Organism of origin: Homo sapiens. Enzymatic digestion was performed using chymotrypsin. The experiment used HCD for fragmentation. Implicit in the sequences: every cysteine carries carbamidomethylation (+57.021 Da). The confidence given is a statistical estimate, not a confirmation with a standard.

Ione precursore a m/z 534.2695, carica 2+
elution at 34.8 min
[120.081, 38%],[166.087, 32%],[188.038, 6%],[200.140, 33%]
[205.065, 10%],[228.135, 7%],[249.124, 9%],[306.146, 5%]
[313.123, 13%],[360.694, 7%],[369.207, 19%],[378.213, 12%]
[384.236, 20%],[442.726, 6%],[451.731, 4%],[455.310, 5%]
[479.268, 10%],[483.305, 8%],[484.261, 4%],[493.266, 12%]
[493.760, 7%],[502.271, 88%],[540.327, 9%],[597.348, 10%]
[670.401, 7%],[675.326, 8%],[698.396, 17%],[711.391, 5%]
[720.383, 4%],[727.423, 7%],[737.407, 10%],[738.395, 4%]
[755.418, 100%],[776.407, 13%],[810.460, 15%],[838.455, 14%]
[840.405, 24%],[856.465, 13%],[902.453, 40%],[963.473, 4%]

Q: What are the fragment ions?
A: 166.087 y1 +F; 313.123 y2 +M(ox); 840.405 y8; 228.135 b2 +NI; 384.236 b3 +R; 483.305 b4 +V; 540.327 b5 +G; 597.348 b6 +G; 698.396 b7 +T; 755.418 b8 +G; 378.213 b8(2+); 902.453 b9 +M(ox); 451.731 b9(2+); 249.124 y2-64; 306.146 y3-64; 776.407 y8-64; 737.407 b8-18; 738.395 b8-17; 369.207 b8-18(2+); 838.455 b9-64; 442.726 b9-18(2+); 200.140 a2; 455.310 a4; 670.401 a7; 727.423 a8; 502.271 prec-64(2+); 205.065 internal GM(ox); 120.081 imm F

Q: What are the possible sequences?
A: NIRVGGTGM(ox)F (prob. 99%)